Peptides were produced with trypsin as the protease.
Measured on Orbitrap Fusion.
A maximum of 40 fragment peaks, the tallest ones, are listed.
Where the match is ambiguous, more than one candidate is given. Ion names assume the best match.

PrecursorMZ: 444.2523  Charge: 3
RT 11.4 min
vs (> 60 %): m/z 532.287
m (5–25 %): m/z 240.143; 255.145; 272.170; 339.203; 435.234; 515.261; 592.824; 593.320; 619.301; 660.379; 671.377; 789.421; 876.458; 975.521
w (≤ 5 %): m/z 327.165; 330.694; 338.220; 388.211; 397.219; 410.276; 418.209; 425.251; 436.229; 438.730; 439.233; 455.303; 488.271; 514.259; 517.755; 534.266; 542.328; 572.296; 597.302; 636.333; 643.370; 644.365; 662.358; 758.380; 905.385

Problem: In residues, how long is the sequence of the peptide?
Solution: A total of 11 residues.

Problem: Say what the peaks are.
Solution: y2 +PR (272.170) | y3 +Y (435.234) | y4 +P (532.287) | y5 +K (660.379) | y5^2 (330.694) | y6 +E (789.421) | y7 +S (876.458) | y7^2 (438.730) | y8 +V (975.521) | y8^2 (488.271) | b4 (455.303) | b5 +S (542.328) | b6 +E (671.377) | y2-NH3 (255.145) | y3-NH3 (418.209) | y4-NH3 (515.261) | y10-H2O^2 (592.824) | y10-NH3^2 (593.320) | b3-H2O (338.220) | b3-NH3 (339.203)

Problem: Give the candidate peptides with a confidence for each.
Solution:
1) KQVVSEKPYPR (high, 99%)